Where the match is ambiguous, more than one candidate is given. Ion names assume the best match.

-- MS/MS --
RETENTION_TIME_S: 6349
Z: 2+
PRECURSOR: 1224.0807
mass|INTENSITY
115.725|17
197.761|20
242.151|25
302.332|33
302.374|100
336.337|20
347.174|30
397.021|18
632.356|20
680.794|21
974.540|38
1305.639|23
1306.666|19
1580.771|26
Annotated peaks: 632.356: y5; 974.540: y9; 1305.639: y12; 1580.771: y15; 242.151: b3
Leading candidate: GAIFAYDEGFATDDGTLATAVWR, 60%

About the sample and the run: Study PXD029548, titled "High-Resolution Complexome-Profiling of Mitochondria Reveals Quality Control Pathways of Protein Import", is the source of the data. This one is from Saccharomyces cerevisiae. Experimental condition: material: isolated mitochondria; extract: digitonin-solubilised protein complexes, blue native gel slice; fraction: gel slice 113. The sample was digested using trypsin. Spectra were acquired on Orbitrap Exploris 480.